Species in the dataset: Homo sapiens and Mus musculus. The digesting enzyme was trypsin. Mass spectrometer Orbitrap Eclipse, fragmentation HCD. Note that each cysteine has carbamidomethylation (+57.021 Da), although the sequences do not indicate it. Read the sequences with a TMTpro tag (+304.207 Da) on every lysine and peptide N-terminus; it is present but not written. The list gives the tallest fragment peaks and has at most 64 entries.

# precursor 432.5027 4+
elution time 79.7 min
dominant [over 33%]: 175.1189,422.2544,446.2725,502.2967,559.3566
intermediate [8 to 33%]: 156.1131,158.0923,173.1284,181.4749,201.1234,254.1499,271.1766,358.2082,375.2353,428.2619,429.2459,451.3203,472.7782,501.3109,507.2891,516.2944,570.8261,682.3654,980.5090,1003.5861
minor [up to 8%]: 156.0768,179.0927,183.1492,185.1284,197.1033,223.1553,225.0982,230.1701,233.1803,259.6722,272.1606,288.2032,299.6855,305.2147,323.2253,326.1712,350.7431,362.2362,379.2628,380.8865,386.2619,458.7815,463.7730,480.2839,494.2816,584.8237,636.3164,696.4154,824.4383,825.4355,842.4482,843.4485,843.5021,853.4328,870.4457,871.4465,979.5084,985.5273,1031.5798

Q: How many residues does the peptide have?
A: Peptide length = 13 residues.

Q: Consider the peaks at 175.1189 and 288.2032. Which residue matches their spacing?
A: A gap of 113.0843 fits leucine or isoleucine (L/I), residue mass 113.0841.

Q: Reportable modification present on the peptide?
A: No modifications to list.

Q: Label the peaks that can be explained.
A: y1 175.12 | y2 288.20 | y3 375.24 | y4 446.27 | y5 559.36 | y6 696.42 | b1 362.24 | b2(2+) 259.67 | b5 843.50 | b5(2+) 422.25 | b6(2+) 472.78 | b7 1031.58 | b7(2+) 516.29 | b8(2+) 584.82 | y1-NH3 158.09 | y2-NH3 271.18 | y3-NH3 358.21 | y4-H2O 428.26 | y4-NH3 429.25 | b2-NH3 501.31 | b3-NH3(2+) 299.69 | b6-H2O(2+) 463.77 | b7-H2O(2+) 507.29 | a7 1003.59 | int. SI-CO 173.13 | int. IA 185.13 | int. SH-CO 197.10 | int. SI 201.12 | int. SH 225.10 | int. IAS-H2O 254.15 | int. IAS 272.16 | int. PLD 326.17 | tag ion 305.21

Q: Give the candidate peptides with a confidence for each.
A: {"GRPLDTSHIASIR": 0.99}

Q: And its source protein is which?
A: 5-oxoprolinase (Oplah, Q8K010, Mus musculus), residues 66 to 78.

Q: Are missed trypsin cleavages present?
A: Count: 0.

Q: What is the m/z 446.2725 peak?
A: m/z 446.2725 = y4; the last 4 residues (ASIR), charge 1+.

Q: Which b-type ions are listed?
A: b1, b2, b5, b6, b7 and b8.